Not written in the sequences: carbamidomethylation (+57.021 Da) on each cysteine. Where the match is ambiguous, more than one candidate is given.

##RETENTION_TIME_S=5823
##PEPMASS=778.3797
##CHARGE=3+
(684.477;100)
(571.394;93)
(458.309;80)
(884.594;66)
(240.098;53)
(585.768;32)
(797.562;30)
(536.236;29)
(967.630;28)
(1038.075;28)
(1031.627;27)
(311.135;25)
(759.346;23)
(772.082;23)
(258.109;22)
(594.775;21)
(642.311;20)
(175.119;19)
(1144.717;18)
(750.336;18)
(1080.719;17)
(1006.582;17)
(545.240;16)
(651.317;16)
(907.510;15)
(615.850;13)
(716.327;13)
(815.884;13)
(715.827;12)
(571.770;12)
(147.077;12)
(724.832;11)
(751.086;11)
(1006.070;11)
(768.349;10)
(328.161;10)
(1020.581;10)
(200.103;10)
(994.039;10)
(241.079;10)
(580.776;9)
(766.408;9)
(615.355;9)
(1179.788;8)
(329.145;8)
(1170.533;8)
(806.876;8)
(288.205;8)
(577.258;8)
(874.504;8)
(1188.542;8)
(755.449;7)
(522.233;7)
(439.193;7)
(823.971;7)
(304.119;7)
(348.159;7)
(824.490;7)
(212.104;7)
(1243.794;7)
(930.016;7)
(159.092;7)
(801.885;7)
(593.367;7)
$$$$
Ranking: {"YLNDAYQCADVIWQYGLLK": "60%"}
Fragment annotation:
159.09 → immonium W
577.26 → b5
593.37 → y5
907.51 → y7
1020.58 → y8

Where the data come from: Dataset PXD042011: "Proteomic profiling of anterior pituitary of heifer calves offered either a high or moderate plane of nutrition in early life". Sample: Bos taurus. Sample details: material: anterior pituitary; time: 21 weeks of age. Proteins were cut into peptides with trypsin. Fragmentation: HCD; instrument: Q Exactive HF.